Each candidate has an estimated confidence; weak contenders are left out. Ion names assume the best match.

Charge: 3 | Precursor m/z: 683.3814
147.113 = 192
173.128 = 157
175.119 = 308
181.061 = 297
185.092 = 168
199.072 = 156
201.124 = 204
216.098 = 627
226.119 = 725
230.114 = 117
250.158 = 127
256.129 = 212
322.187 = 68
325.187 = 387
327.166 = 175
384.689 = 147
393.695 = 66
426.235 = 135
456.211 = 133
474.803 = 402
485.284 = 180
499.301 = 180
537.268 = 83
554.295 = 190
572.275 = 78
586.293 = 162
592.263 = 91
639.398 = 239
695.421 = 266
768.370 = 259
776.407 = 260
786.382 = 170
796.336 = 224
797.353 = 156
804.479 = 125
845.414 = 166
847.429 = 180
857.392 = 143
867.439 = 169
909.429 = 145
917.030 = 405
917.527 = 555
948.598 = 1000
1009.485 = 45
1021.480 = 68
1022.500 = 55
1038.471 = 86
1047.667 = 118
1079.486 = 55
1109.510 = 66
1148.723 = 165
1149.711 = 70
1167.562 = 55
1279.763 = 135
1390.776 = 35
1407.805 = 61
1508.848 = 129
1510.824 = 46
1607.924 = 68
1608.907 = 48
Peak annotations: 948.598 y8, 216.098 b2, 917.527 y16++ isotope, 917.030 y16++, 474.803 y8++, 325.187 internal PQV, 639.398 y5, 147.113 y1, 554.295 internal PQVTQ, 1148.723 y10, 199.072 b2-NH3, 426.235 internal PQVT, 1279.763 y11, 1508.848 y13, 804.479 y14++, 1047.667 y9, 1607.924 y14, 1407.805 y12, 1390.776 y12-NH3
Suggested sequence: SQPQVTQMTVPLVHQVKK
Reliability: 0.99
Mods: none
Theoretical neutral mass: 2047.1248 Da
Mass error: -1.2 ppm
Share of listed intensity explained: 44%
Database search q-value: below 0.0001
Stretches of unproven order: S1-Q2, P3-Q4, P11-V13, H14-K17

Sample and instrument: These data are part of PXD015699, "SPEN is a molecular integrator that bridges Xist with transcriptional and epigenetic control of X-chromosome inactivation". In terms of species, the sample is from Mus musculus. The sample: material: nuclear extract; extract: GFP-trap immunoprecipitate. Proteins were subjected to digestion with trypsin. MS instrument: Q Exactive HF-X | fragmentation: HCD.